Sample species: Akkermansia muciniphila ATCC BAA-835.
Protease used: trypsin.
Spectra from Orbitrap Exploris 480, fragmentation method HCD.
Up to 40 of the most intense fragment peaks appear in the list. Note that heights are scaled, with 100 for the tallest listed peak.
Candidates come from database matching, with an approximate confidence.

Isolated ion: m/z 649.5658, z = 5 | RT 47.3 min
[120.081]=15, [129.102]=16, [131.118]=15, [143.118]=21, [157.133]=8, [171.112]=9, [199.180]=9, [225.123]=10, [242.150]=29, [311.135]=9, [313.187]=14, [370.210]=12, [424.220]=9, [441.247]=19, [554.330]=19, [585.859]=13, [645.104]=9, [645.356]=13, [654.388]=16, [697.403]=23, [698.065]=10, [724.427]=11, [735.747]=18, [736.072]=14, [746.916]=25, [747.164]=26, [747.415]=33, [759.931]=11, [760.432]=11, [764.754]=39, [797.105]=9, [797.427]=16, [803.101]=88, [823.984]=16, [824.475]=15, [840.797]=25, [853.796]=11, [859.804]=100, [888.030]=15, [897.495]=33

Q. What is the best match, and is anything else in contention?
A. IQQALLGLDSDESVKKNSFAILQGLMRLR (confident)

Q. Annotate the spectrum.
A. 859.804: y23³⁺ | 803.101: y21³⁺ | 764.754: y20³⁺ | 897.495: y24³⁺ | 242.150: b2 | 840.797: y22³⁺ | 697.403: y18³⁺ | 143.118: LG-CO internal | 554.330: b5 | 441.247: b4 | 735.747: y19³⁺ | 654.388: y17³⁺ | 823.984: y14²⁺ | 120.081: imm. F | 888.030: y15²⁺ | 313.187: QAL internal | 585.859: y10²⁺ | 370.210: b3 | 760.432: y13²⁺ 13C | 759.931: y13²⁺ | 724.427: b7 | 225.123: b2-NH3 | 424.220: b4-NH3 | 171.112: LG internal

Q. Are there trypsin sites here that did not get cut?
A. No cut occurred after K15, K16 and R27, so the count is 3.

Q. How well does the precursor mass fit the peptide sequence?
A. With a calculated m/z of 649.5635, the error comes to +3.6 ppm.

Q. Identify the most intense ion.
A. That's y23³⁺ at m/z 859.804, in other words the last 23 residues (GLDSDESVKKNSFAILQGLMRLR), charge 3+.